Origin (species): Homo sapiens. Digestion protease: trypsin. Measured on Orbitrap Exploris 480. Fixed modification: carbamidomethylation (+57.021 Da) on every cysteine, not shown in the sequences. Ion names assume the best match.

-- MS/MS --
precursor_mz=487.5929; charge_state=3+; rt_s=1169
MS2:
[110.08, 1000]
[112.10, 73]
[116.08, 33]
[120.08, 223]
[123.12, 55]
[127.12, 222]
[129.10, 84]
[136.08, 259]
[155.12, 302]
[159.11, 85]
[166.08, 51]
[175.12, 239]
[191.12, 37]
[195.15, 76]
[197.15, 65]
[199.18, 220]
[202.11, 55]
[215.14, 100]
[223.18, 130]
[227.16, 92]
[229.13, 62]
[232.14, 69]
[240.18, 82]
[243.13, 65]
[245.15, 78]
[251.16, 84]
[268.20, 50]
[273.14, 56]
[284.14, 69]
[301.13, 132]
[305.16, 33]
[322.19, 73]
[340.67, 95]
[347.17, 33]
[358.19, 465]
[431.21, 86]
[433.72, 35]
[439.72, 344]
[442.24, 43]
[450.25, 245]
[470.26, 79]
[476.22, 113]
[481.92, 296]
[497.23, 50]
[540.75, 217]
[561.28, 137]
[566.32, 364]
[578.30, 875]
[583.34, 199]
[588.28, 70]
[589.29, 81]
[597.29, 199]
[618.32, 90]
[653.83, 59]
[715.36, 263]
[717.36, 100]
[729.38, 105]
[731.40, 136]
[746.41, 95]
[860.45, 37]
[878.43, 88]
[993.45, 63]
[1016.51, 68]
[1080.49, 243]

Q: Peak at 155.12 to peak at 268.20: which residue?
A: Peak-to-peak difference 113.08; matches leucine or isoleucine (L/I), residue mass 113.08.

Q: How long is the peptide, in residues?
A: The peptide has 11 residues.

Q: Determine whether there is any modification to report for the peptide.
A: Yes, it is modified: an acetaldehyde adduct on the N-terminus.

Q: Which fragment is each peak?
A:
| m/z | ion |
|---|---|
| 175.12 | y1 |
| 322.19 | y2 |
| 450.25 | y3 |
| 578.30 | y4 |
| 715.36 | y5 |
| 358.19 | y5(2+) |
| 878.43 | y6 |
| 439.72 | y6(2+) |
| 993.45 | y7 |
| 497.23 | y7(2+) |
| 1080.49 | y8 |
| 540.75 | y8(2+) |
| 597.29 | y9(2+) |
| 653.83 | y10(2+) |
| 155.12 | b1 |
| 268.20 | b2 |
| 583.34 | b5 |
| 746.41 | b6 |
| 442.24 | b7(2+) |
| 305.16 | y2-NH3 |
| 561.28 | y4-NH3 |
| 431.21 | y6-NH3(2+) |
| 588.28 | y9-H2O(2+) |
| 566.32 | b5-NH3 |
| 729.38 | b6-NH3 |
| 433.72 | b7-NH3(2+) |
| 127.12 | a1 |
| 481.92 | p-NH3(3+) |
| 301.13 | internal-YH |
| 120.08 | immonium F |
| 136.08 | immonium Y |

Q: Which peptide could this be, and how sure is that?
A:
#1 [Delta:H(2)C(2)]-KIISDYHQQFR (prob. 0.90)

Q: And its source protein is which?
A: Apolipoprotein B-100 (APOB, P04114), residues 4486 to 4496.

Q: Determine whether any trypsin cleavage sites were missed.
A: 1, namely after K1.

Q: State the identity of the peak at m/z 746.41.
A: m/z 746.41 is assigned as b6, that is, the first 6 residues (KIISDY), charge 1+.

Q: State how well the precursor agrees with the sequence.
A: Theoretical m/z = 487.5930, thus error = -0.2 ppm.